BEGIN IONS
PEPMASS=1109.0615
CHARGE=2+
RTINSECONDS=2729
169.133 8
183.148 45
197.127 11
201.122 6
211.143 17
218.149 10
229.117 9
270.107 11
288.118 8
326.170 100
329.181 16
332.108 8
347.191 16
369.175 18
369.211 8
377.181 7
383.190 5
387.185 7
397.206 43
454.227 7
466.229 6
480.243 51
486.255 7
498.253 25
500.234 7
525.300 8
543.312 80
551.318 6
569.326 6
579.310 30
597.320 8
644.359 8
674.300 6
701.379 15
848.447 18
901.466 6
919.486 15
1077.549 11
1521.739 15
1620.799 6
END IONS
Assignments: 218.149 [y2]; 347.191 [y3]; 543.312 [y5]; 644.359 [y6]; 701.379 [y7]; 848.447 [y8]; 919.486 [y9]; 1077.549 [y11]; 1521.739 [y15]; 1620.799 [y16]; 211.143 [b2]; 326.170 [b3]; 397.206 [b4]; 498.253 [b5]; 597.320 [b6]; 201.122 [y2-NH3]; 329.181 [y3-H2O]; 525.300 [y5-H2O]; 901.466 [y9-H2O]; 480.243 [b5-H2O]; 579.310 [b6-H2O]; 183.148 [a2]; 369.211 [a4]; 569.326 [a6]; 169.133 [internal PV-CO]; 197.127 [internal PV]; 229.117 [internal ID]; 270.107 [internal DAT-H2O]; 288.118 [internal DAT]; 332.108 [internal SDE]; 377.181 [internal SAAF]; 387.185 [internal DATV]
Peptide: PIDATVVSDELSAAFGTPVEAK
Probability: 99%
Mods: none; Elemental formula: C98H157N23O35; Precursor error: -5.8 ppm; Explained intensity: 91%; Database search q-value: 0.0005; Protein: Multifunctional fusion protein (secDF, A5FHP4); Taxon: Flavobacterium johnsoniae; Neutral mass: 2216.108 Da; Order not shown by the fragments: P1-I2, S8-L11, S12-A13, P18-V19, A21-K22

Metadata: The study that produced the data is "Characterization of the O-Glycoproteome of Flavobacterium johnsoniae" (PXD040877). The sample comes from Flavobacterium johnsoniae UW101. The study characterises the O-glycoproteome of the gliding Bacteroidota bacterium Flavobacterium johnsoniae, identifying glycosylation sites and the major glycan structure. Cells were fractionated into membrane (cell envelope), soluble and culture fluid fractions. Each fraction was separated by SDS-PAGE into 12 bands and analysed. The sample: strain: UW101; material: soluble fraction; extract: SDS-PAGE gel bands, trypsin digest. Protein digestion was performed with trypsin. Source instrument: Orbitrap Fusion Lumos.